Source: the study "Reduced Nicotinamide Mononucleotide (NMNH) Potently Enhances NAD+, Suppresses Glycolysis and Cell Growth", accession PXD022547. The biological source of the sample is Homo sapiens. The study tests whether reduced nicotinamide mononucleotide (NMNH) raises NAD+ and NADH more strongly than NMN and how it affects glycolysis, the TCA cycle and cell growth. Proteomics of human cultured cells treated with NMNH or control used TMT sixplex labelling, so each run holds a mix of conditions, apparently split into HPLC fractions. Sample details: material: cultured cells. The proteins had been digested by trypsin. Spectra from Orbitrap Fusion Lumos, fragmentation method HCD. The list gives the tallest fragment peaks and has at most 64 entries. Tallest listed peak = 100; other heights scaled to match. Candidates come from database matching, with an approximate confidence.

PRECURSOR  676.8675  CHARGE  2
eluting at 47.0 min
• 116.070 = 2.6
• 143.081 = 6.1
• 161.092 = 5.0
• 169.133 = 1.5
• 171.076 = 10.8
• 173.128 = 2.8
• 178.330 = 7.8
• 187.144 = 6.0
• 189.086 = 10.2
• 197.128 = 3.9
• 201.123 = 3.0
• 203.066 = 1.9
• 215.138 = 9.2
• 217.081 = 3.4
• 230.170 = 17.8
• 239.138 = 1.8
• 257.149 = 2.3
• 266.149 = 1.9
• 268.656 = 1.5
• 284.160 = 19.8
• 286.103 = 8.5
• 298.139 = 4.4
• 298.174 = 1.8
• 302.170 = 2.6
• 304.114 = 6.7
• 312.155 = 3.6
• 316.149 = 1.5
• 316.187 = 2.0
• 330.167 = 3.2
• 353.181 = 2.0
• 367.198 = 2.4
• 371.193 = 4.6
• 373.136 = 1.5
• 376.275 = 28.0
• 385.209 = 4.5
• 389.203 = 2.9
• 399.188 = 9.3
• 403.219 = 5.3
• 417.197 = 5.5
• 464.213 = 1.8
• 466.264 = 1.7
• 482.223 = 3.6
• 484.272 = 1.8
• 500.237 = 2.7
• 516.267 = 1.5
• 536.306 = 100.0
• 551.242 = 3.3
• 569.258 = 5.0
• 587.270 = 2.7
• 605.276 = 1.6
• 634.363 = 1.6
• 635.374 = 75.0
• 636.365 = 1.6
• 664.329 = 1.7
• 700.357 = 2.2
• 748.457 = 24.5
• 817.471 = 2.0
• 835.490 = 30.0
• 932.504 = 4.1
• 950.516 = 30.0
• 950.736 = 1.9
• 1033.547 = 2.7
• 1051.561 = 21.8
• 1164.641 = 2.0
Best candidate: STLTDSLVC[+57.0215]K[+229.1629] (0.99)
Mods: carbamidomethylation on C9 and a TMT 6/10/11-plex tag on K10; Molecular formula: C54[13C]4H102N13[15N]O20S; Theoretical neutral mass: 1351.7220 Da; Error: -1.2 ppm; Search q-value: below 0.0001; Protein: Elongation factor 2 (EEF2, P13639); Measured neutral mass: 1351.720 Da
Marked peaks:
• 116.070 = 2.6 none
• 143.081 = 6.1 none
• 161.092 = 5.0 a2
• 169.133 = 1.5 none
• 171.076 = 10.8 b2-H2O
• 173.128 = 2.8 SL-CO internal
• 178.330 = 7.8 none
• 187.144 = 6.0 TL-CO internal
• 189.086 = 10.2 b2
• 197.128 = 3.9 TL-H2O internal
• 201.123 = 3.0 SL internal
• 203.066 = 1.9 DS internal
• 215.138 = 9.2 TL internal
• 217.081 = 3.4 TD internal
• 230.170 = 17.8 intact tag
• 239.138 = 1.8 none
• 257.149 = 2.3 none
• 266.149 = 1.9 none
• 268.656 = 1.5 none
• 284.160 = 19.8 b3-H2O
• 286.103 = 8.5 TDS-H2O internal
• 298.139 = 4.4 DSL-H2O internal
• 298.174 = 1.8 TLT-H2O internal
• 302.170 = 2.6 b3
• 304.114 = 6.7 TDS internal
• 312.155 = 3.6 LTD-H2O internal
• 316.149 = 1.5 DSL internal
• 316.187 = 2.0 TLT internal
• 330.167 = 3.2 LTD internal
• 353.181 = 2.0 none
• 367.198 = 2.4 none
• 371.193 = 4.6 none
• 373.136 = 1.5 none
• 376.275 = 28.0 y1
• 385.209 = 4.5 b4-H2O
• 389.203 = 2.9 none
• 399.188 = 9.3 none
• 403.219 = 5.3 b4
• 417.197 = 5.5 LTDS internal
• 464.213 = 1.8 none
• 466.264 = 1.7 none
• 482.223 = 3.6 none
• 484.272 = 1.8 none
• 500.237 = 2.7 b5-H2O
• 516.267 = 1.5 none
• 536.306 = 100.0 y2
• 551.242 = 3.3 none
• 569.258 = 5.0 none
• 587.270 = 2.7 b6-H2O
• 605.276 = 1.6 b6
• 634.363 = 1.6 none
• 635.374 = 75.0 y3
• 636.365 = 1.6 none
• 664.329 = 1.7 none
• 700.357 = 2.2 b7-H2O
• 748.457 = 24.5 y4
• 817.471 = 2.0 y5-H2O
• 835.490 = 30.0 y5
• 932.504 = 4.1 y6-H2O
• 950.516 = 30.0 y6
• 950.736 = 1.9 none
• 1033.547 = 2.7 y7-H2O
• 1051.561 = 21.8 y7
• 1164.641 = 2.0 y8